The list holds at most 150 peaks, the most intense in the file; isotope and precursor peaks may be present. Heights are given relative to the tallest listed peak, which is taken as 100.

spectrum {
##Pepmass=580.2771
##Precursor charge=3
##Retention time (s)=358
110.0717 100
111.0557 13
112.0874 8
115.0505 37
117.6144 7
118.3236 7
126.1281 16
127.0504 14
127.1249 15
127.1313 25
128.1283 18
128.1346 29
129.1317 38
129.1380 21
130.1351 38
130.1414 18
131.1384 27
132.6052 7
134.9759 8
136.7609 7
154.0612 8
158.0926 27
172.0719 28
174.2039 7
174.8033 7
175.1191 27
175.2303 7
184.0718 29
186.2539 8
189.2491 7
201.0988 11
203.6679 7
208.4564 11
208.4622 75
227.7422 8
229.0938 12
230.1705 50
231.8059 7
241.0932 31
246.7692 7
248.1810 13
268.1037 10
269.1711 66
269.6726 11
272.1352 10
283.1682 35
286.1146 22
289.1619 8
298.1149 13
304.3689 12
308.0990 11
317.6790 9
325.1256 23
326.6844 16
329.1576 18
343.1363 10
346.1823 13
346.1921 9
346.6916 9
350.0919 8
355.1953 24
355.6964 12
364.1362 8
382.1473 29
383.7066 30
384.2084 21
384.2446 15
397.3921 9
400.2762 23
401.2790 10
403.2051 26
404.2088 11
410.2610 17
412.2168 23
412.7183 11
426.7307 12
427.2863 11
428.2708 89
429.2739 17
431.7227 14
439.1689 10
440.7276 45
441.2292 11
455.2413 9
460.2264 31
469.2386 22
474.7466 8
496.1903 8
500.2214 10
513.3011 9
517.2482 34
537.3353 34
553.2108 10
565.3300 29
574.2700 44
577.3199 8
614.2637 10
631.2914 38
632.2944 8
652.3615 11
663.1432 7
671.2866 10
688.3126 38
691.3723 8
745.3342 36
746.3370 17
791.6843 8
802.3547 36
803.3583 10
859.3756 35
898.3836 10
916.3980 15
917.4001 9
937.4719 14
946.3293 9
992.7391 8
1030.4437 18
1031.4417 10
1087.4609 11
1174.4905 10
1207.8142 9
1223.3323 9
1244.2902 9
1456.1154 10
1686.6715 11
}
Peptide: (tmt)-PTHSGGGGGGGGGGGGGGGGR
Certainty: very high
Elemental formula: C64[13C]4H108N27[15N]O26
Theoretical neutral mass: 1737.8094 Da
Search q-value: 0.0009
From protein: Transformer-2 protein homolog alpha (TRA2A, Q13595)
Protein positions: 212-232
Precursor neutral mass: 1737.809 Da
Annotation: 175.1191 = y1+ | 289.1619 = y3+ | 346.1823 = y4+ | 403.2051 = y5+ | 460.2264 = y6+ | 517.2482 = y7+ | 574.2700 = y8+ | 631.2914 = y9+ | 688.3126 = y10+ | 745.3342 = y11+ | 802.3547 = y12+ | 859.3756 = y13+ | 916.3980 = y14+ | 1030.4437 = y16+ | 1087.4609 = y17+ | 1174.4905 = y18+ | 428.2708 = b2+ | 565.3300 = b3+ | 283.1682 = b3++ | 652.3615 = b4+ | 326.6844 = b4++ | 355.1953 = b5++ | 383.7066 = b6++ | 412.2168 = b7++ | 440.7276 = b8++ | 937.4719 = b9+ | 469.2386 = b9++ | 158.0926 = y1-NH3+ | 272.1352 = y3-NH3+ | 329.1576 = y4-NH3+ | 500.2214 = y7-NH3+ | 614.2637 = y9-NH3+ | 671.2866 = y10-NH3+ | 410.2610 = b2-H2O+ | 317.6790 = b4-H2O++ | 691.3723 = b5-H2O+ | 346.1921 = b5-H2O++ | 431.7227 = b8-H2O++ | 400.2762 = a2+ | 537.3353 = a3+ | 115.0505 = GG internal | 172.0719 = GGG internal | 229.0938 = GGGG internal | 110.0717 = immonium H | 112.0874 = immonium R-NH3 | 230.1705 = intact tag | 126.1281 = reporter | 127.1249 = reporter | 127.1313 = reporter | 128.1283 = reporter | 128.1346 = reporter | 129.1317 = reporter | 129.1380 = reporter | 130.1351 = reporter | 130.1414 = reporter | 131.1384 = reporter | 355.6964 = b5++ 13C | 384.2084 = b6++ 13C | 401.2790 = a2+ 13C | 404.2088 = y5+ 13C | 412.7183 = b7++ 13C | 429.2739 = b2+ 13C | 441.2292 = b8++ 13C | 632.2944 = y9+ 13C | 746.3370 = y11+ 13C | 803.3583 = y12+ 13C | 917.4001 = y14+ 13C | 1031.4417 = y16+ 13C

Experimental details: The sample material stems from Homo sapiens. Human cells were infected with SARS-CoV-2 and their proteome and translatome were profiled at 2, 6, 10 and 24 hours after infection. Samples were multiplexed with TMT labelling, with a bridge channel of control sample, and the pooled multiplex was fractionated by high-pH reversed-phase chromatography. Recorded for this sample: run type: fraction series; material: cells; fraction: 6. Protein cleavage by trypsin. MS2 spectra: HCD, acquired on Q Exactive HF.